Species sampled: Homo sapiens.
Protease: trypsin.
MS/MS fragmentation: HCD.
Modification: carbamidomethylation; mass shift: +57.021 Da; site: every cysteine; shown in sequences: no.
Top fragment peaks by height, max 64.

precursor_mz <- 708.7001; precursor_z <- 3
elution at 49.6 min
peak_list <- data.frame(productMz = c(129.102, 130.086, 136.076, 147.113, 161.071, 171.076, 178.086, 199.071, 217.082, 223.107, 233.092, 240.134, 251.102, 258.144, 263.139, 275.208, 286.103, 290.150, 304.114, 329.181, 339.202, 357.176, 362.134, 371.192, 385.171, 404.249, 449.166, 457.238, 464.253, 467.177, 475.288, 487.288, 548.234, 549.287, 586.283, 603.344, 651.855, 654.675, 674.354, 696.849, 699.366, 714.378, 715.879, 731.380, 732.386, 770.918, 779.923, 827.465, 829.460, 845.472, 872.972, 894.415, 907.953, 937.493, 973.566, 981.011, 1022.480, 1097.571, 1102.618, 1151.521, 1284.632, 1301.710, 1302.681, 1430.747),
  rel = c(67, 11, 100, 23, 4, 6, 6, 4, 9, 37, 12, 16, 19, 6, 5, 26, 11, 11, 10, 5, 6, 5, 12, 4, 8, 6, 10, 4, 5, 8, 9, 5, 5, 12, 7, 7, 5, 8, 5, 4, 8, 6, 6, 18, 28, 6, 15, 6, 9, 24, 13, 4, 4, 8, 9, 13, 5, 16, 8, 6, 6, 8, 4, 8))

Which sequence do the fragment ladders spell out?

A precursor at m/z 708.7001 with charge 3+ means a neutral mass of 2123.078 Da.

In the y series, reading runs from the C-terminus and begins at water plus a proton (19.018):
y1 147.113: +128.095 = K
y2 275.208: +128.095 = K
y3 404.249: +129.041 = E
y4 475.288: +71.039 = A
y5 603.344: +128.056 = Q
y6 732.386: +129.042 = E
y7 845.472: +113.086 = L/I
y8 973.566: +128.094 = K
y9 1102.618: +129.052 = E
y11 1301.710: +199.092 = a gap consistent with A + Q
y12 1430.747: +129.037 = E
From the final y ion to the whole peptide (MH+): 693.34 = residues left unassigned

b series from the N-terminal end, starting value H+ (1.007):
b2 251.102: +250.095 = a gap consistent with S + Y
b4 467.177: +216.075 = a gap consistent with D + T, or E + S
b(n) 894.415: +427.238 = residues left unassigned
b(n) 1022.480: +128.065 = Q
b(n) 1151.521: +129.041 = E

b 467.177 plus y 1430.747 differs from the neutral mass plus two protons by 227.17 = a gap consistent with K + V
b 894.415 plus y 1301.710 differs from the neutral mass plus two protons by 71.03 = A

So far the sequence reads {250.095}{216.075}{227.17}EAQEKLEQAEKK, with masses in place of the unread parts. Any L could be I.

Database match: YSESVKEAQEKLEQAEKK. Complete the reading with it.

The gap of 250.095 is YS, calculated 250.095.
The gap of 216.075 is ES, calculated 216.075.
The gap of 227.17 is VK, calculated 227.163.
Calculated mass 2123.075 Da; observed 2123.078 Da.

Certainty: 99%
Annotated peaks: y1 +K = 147.113; y2 +K = 275.208; y3 +E = 404.249; y4 +A = 475.288; y5 +Q = 603.344; y6 +E = 732.386; y7 +L = 845.472; y8 +K = 973.566; y8++ = 487.288; y9 +E = 1102.618; y11 +AQ = 1301.710; y12 +E = 1430.747; y12++ = 715.879; y13++ +K = 779.923; y14++ +V = 829.460; y15++ +S = 872.972; y16++ +E = 937.493; y17++ +S = 981.011; b2 +YS = 251.102; b4 +ES = 467.177; b8 = 894.415; b9 +Q = 1022.480; b10 +E = 1151.521; b12++ +KL = 696.849; y1-H2O = 129.102; y1-NH3 = 130.086; y6-H2O = 714.378; y7-H2O = 827.465; y13-H2O++ = 770.918; b2-H2O = 233.092; b3-H2O = 362.134; b4-H2O = 449.166; b5-H2O = 548.234; a2 = 223.107; int(SE-H2O) = 199.071; int(SE) = 217.082; int(KE-H2O) = 240.134; int(KE) = 258.144; int(SES-H2O) = 286.103; int(SES) = 304.114; int(KEA) = 329.181; int(LEQ) = 371.192; int(KEAQ) = 457.238; imm. Y = 136.076